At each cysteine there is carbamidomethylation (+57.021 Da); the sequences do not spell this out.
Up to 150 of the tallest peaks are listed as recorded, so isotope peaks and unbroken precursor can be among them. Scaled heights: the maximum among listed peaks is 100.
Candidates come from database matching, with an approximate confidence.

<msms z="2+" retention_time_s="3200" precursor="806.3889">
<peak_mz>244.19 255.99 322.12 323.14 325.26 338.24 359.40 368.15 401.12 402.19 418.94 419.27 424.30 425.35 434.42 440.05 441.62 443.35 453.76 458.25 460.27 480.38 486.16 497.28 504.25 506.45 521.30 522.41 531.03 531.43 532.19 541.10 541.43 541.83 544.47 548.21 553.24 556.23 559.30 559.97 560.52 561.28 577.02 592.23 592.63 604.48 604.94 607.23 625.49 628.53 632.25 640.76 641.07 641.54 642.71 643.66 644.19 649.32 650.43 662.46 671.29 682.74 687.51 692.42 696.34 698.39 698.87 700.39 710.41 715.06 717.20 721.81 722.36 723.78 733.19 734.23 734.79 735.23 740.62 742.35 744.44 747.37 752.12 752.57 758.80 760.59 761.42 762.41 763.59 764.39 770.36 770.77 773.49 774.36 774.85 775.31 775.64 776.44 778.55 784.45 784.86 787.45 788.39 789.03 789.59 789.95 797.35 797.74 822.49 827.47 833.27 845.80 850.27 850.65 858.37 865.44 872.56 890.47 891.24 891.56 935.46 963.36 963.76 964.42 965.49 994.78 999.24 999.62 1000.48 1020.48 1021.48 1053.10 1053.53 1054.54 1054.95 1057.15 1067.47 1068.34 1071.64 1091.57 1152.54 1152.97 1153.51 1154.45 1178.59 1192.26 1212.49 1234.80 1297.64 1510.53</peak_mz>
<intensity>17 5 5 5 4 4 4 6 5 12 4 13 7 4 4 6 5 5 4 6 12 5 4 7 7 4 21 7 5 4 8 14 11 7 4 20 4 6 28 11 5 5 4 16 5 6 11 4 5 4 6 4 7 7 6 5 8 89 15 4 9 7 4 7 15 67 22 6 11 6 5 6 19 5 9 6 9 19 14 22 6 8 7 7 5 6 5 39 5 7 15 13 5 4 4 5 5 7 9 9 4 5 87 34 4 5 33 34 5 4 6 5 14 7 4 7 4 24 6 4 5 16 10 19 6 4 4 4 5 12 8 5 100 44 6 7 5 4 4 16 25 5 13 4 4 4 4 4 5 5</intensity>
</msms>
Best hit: TDDKVYQLGASCVR
Estimated probability: 99%
PTMs: only the fixed ones; Chemical formula: C67H110N20O24S; Calculated monoisotopic mass: 1610.7723 Da; Precursor mass error: -5.6 ppm; Share of listed intensity explained: 39%; Backbone bonds with an ion: 9 of 13; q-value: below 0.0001; Protein's organism: Prymnesium parvum; Measured neutral mass: 1610.763 Da
Annotation:
y4 521.30
y5 592.23
y6 649.32
y7 762.41
y8 890.47
y9 1053.53
y10 1152.54
y12^2+ 698.39
b4 460.27
b5 559.30
b6 722.36
b7 850.27
b8 963.36
b9 1020.48
b10 1091.57
b11 1178.59
y4-17 504.25
y6-17 632.25
y7-18 744.44
p-18^2+ 797.74
y4 iso1 522.41
y6 iso1 650.43
y7 iso1 763.59
b9 iso1 1021.48
y9 iso1 1054.54

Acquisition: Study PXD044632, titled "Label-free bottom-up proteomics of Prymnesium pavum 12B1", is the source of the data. Derived from Prymnesium parvum. Experimental condition: strain: 12B1; material: lyophilized cell pellet; extract: tryptic peptides (urea/SDS lysate). The digesting enzyme was trypsin. Run on Orbitrap Fusion, fragmented with CID. Low-resolution MS/MS; allow 0.5 m/z on fragment masses.